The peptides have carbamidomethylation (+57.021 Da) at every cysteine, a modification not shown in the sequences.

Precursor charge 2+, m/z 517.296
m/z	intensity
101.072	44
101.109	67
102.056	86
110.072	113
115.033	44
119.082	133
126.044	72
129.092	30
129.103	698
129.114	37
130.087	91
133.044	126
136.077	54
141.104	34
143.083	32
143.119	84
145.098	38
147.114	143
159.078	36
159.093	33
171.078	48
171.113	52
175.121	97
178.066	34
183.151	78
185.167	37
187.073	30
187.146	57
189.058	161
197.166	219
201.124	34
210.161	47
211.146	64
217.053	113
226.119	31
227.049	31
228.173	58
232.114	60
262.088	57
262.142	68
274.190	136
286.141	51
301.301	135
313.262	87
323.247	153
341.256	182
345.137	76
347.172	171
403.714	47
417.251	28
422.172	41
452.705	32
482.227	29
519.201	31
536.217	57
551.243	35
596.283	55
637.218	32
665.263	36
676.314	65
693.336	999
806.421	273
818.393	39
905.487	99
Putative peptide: KVIPGSYNR, probability 0.99
Chemical formula: C46H76N14O13
Calculated mass: 1032.5716 Da
Intensity explained: 41%
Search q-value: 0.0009
Protein match: Matrix-remodeling-associated protein 5 (MXRA5, Q9NR99)
Location: 1763-1771
Organism: Homo sapiens
Neutral mass: 1032.577 Da
Stretches of unproven order: G5-N8
Fragment ions: 101.109 is a1, 129.114 is imm R, 136.077 is imm Y, 175.121 is y1, 210.161 is b2-18, 211.146 is b2-17, 228.173 is b2, 313.262 is a3, 323.247 is b3-18, 341.256 is b3, 347.172 is y6(2+), 403.714 is y7(2+), 422.172 is int GSYN, 596.283 is y5, 676.314 is y6-17, 693.336 is y6, 806.421 is y7, 905.487 is y8

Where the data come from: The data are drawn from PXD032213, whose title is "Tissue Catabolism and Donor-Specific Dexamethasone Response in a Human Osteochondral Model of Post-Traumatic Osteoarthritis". The sample is from Homo sapiens. Pooled culture medium (50 µL) and cartilage tissue digested with trypsin; nanoLC (EASY-nLC 1000, PepMap C18 25 cm) coupled to Q Exactive HF-X, DDA, label-free top-3 peptide quantification in Proteome Discoverer. The sample: material: explant culture medium; clinical group: normal (Collins grade 0-1); treatment: mechanical injury + TNF-alpha/IL-6/sIL-6R; dose: 60% strain impact; 25 ng/mL TNF-alpha + 50 ng/mL IL-6 + 250 ng/mL sIL-6R; time: pooled medium days 3-21; medium: low-glucose phenol red-free DMEM. Enzymatic digestion was performed using trypsin. Note that the data were acquired on Q Exactive HF-X with HCD fragmentation.